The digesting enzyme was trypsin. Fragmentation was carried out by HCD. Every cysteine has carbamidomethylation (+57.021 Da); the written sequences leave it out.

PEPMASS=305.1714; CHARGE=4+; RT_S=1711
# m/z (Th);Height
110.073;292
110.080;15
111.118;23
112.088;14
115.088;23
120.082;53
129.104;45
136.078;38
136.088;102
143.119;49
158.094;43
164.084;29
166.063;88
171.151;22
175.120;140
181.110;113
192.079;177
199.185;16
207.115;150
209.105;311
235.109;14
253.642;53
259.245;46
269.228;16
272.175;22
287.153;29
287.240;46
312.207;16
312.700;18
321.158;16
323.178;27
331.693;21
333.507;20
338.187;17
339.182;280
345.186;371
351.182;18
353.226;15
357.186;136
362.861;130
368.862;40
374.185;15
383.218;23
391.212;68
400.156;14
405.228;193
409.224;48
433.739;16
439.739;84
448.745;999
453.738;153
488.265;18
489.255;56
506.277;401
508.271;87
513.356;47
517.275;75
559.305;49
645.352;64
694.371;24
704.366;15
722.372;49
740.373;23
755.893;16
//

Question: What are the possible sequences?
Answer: LAHSFRPAYR, probability 99%

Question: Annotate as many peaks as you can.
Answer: 110.07 Imm-H, 112.09 Imm-R-NH3, 120.08 Imm-F, 136.08 Imm-Y, 158.09 y1-NH3, 175.12 y1, 181.11 int AH-CO, 207.12 int SF-CO, 209.11 int AH, 235.11 int SF, 253.64 y4++, 321.16 y2-NH3, 323.18 y5-NH3++, 331.69 y5++, 338.19 y2, 345.19 y8+++, 368.86 y9+++, 391.21 b4-H2O, 405.23 b7++, 409.22 b4, 439.74 y7-H2O++, 448.75 y7++, 488.27 y4-H2O, 489.26 y4-NH3, 506.28 y4, 508.27 y8-H2O++, 517.28 y8++, 645.35 y5-NH3

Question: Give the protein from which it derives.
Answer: Sterol regulatory element-binding protein 2 (SREBF2, Q12772), residues 1021 to 1030.

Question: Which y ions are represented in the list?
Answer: y1, y2, y4, y5, y7, y8 and y9.